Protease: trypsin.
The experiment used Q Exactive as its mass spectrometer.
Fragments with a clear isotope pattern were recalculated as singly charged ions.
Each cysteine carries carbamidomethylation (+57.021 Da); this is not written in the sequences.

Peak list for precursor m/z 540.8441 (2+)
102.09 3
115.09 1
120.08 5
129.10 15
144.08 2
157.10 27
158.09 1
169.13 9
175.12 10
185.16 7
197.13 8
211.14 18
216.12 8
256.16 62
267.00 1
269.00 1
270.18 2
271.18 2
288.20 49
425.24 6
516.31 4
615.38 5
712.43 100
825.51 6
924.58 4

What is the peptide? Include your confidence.
* GVVIPVIDLR: 99%

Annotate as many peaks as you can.
mz,ion
175.12,y_1
288.20,y_2
516.31,y_4
615.38,y_5
712.43,y_6
825.51,y_7
924.58,y_8
157.10,b_2
256.16,b_3
158.09,y_1-NH3
271.18,y_2-NH3
129.10,a_2
169.13,int(PV-CO)
197.13,int(PV)
211.14,int(IP)
425.24,int(PVID)

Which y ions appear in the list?
y1, y2, y4, y5, y6, y7 and y8.

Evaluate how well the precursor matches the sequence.
Referenced to the computed m/z of 540.8424, the error is +3.1 ppm.

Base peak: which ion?
m/z 712.43 is identified as y_6, representing the last 6 residues (PVIDLR), charge 1+.

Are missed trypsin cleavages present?
Zero.